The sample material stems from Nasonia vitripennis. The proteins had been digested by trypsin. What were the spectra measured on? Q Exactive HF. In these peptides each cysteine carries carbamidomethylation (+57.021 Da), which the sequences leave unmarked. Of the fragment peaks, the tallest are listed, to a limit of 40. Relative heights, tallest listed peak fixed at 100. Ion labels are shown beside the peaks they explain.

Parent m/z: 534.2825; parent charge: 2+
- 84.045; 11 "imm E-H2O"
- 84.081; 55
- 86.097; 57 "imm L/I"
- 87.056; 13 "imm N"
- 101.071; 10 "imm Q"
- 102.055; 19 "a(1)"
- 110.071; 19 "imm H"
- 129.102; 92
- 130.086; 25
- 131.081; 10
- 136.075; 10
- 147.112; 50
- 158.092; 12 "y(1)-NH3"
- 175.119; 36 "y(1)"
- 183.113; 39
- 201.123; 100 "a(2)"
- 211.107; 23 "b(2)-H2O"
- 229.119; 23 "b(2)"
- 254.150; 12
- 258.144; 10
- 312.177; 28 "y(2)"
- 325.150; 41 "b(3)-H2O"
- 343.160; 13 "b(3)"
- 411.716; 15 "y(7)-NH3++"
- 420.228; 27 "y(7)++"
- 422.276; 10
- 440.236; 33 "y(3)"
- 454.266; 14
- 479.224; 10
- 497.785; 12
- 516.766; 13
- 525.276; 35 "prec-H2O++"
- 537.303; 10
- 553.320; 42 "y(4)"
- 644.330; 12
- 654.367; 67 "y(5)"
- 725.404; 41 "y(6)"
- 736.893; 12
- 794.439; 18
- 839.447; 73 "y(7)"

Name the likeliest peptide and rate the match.
1. EVNATLQHR [99%]

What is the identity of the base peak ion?
The identity of the m/z 201.123 peak is a(2): the first 2 residues (EV), charge 1+, minus CO.